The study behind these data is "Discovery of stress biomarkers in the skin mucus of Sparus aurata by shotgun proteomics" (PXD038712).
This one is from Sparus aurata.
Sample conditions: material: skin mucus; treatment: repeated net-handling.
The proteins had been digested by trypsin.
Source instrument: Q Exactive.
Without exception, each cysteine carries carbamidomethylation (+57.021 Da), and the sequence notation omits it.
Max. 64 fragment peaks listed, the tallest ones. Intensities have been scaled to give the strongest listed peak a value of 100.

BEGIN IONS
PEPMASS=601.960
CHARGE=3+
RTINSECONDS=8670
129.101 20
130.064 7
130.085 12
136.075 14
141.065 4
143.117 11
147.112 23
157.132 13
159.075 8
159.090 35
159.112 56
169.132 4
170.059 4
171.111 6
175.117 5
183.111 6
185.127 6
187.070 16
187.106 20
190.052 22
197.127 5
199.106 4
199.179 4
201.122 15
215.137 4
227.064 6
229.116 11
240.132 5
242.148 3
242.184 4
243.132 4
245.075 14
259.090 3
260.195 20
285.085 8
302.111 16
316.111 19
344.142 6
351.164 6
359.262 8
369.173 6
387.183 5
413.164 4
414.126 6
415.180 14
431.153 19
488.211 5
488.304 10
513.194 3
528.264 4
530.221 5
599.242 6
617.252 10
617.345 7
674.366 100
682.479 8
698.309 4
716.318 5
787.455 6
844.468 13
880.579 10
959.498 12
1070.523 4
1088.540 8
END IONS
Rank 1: SVWDEVEDGIGEEVLK
Chance of being right: 99%
Also possible: none
PTMs: none; Chemical formula: C79H122N18O30; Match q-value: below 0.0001; Protein: Proteasome 26S subunit, ATPase 3 (PSMC3, A0A671U207); Position in protein: 12-27; Neutral mass: 1802.858 Da
Interpreted peaks: 129.101 y1-H2O, 130.085 y1-NH3, 143.117 internal GI-CO, 147.112 y1, 159.075 internal GE-CO, 159.090 imm. W, 159.112 a2, 171.111 internal GI, 187.070 internal GE, 187.106 b2, 201.122 internal EV-CO, 227.064 internal DE-H2O, 229.116 internal EV, 242.184 y2-H2O, 245.075 internal DE, 259.090 internal EE, 260.195 y2, 302.111 internal WD, 316.111 internal GEE, 344.142 internal DEV, 359.262 y3, 415.180 internal EDGI, 431.153 internal WDE, 488.211 b4, 488.304 y4, 530.221 internal VWDE, 599.242 b5-H2O, 617.252 b5, 617.345 y5, 674.366 y6, 698.309 b6-H2O, 716.318 b6, 787.455 y7, 844.468 y8, 959.498 y9, 1070.523 y10-H2O, 1088.540 y10